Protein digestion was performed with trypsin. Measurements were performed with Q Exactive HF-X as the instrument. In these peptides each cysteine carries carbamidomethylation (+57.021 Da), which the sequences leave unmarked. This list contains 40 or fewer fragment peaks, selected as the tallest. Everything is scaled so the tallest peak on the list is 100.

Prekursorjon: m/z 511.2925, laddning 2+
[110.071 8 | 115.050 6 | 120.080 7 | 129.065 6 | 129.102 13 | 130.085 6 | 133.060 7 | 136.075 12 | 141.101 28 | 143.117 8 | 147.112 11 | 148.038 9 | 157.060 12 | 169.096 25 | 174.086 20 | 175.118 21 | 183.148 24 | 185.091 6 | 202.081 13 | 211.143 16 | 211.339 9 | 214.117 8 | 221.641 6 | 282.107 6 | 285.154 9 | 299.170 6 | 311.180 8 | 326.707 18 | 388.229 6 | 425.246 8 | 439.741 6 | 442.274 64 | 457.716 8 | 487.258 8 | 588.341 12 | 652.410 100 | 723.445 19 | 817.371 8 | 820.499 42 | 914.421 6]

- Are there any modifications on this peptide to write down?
  No.

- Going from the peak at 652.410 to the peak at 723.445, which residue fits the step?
  The spacing comes out at 71.035. That corresponds to alanine (A), residue mass 71.037.

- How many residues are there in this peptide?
  It has 10 residues.

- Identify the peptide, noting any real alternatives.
    NSPAPIPVAR, very high

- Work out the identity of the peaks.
  internal PA-CO = 141.101, internal PA = 169.096, a2 = 174.086, y1 = 175.118, internal PI-CO = 183.148, internal SP = 185.091, b2 = 202.081, internal PI = 211.143, b3-NH3 = 282.107, y6++ = 326.707, y4-NH3 = 425.246, y4 = 442.274, y6 = 652.410, y7 = 723.445, y8 = 820.499

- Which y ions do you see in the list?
  y1, y4, y6, y7 and y8.

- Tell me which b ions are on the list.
  b2.

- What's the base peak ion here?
  m/z 652.410 is identified as y6, representing the last 6 residues (PIPVAR), charge 1+.